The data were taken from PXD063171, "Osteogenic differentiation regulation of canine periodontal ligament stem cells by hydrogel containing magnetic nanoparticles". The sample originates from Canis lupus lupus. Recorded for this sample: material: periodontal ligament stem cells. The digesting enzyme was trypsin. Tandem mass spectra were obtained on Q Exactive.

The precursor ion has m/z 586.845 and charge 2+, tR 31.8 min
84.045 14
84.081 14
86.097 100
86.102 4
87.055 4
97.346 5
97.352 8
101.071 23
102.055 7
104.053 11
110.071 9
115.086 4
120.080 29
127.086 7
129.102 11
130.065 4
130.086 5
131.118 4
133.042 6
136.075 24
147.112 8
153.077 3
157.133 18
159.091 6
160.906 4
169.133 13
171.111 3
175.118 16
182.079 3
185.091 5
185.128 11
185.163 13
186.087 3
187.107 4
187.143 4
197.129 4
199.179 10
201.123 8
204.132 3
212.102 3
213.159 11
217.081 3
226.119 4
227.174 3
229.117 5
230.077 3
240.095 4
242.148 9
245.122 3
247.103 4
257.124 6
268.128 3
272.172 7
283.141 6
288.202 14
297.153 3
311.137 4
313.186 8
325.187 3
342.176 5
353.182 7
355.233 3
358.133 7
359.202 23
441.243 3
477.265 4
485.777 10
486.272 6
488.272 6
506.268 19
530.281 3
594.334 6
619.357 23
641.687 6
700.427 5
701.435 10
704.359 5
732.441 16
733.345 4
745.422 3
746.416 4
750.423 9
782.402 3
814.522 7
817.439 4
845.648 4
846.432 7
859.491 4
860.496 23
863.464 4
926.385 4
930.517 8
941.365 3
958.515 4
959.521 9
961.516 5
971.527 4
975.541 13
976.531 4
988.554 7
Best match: ALQQLLFPSR (99%)
Modifications: none | Theoretical neutral mass: 1171.6713 Da | Matched intensity: 43% | Backbone bonds with an ion: 7 of 9 | Protein: Solute carrier family 38 member 5 (SLC38A5, A0A8C0T4J7) | Taxon: Canis lupus
Explained peaks: 84.045 imm. Q-NH3; 86.097 imm. L/I; 101.071 imm. Q; 120.080 imm. F; 157.133 a(2); 175.118 y(1); 185.128 b(2); 245.122 y(2)-NH3; 313.186 b(3); 342.176 y(3)-NH3; 355.233 internal QLL; 359.202 y(3); 441.243 b(4); 485.777 y(8)-H2O 2+; 486.272 y(8)-NH3 2+; 506.268 y(4); 619.357 y(5); 732.441 y(6); 860.496 y(7); 971.527 y(8)-NH3; 988.554 y(8)